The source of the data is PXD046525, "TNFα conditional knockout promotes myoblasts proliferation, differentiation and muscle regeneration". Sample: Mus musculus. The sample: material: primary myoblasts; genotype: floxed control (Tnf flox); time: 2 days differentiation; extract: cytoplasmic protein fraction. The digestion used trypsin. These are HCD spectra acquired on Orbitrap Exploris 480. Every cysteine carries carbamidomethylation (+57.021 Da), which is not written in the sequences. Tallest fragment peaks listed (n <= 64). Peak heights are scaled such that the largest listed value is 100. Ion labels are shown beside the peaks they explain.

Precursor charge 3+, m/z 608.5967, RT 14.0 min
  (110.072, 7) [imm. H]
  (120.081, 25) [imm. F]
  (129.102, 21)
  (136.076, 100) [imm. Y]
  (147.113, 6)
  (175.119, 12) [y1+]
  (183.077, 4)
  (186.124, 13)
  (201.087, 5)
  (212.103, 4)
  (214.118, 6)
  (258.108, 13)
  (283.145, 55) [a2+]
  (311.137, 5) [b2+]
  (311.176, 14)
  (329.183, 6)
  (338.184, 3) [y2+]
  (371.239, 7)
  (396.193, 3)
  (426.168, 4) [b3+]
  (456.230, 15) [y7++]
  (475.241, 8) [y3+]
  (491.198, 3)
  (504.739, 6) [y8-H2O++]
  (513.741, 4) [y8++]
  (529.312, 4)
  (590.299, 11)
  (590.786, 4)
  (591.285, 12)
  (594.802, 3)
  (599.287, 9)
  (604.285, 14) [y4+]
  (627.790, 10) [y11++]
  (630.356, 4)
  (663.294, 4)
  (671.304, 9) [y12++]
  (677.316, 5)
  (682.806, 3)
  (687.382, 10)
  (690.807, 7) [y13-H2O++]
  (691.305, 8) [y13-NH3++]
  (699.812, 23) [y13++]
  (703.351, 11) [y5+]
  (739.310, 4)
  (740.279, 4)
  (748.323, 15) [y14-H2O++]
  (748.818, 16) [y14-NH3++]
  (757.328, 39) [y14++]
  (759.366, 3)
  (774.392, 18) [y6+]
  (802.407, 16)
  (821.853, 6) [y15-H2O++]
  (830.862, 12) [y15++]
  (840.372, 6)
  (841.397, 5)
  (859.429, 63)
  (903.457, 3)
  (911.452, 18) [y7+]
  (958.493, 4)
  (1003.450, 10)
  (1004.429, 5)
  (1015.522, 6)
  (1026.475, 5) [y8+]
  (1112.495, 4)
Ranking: {"YFDGSGGNN(+0.98)HAVEHYR": 0.98}
Elemental formula: C79H106N24O27; Explained intensity: 60%; Backbone bonds with an ion: 13 of 15; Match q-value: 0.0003; Protein: Ubiquitin carboxyl-terminal hydrolase 5 (Usp5, P56399); Residues: 223-238; Organism: Mus musculus; Residues the ladder does not order: G6-N8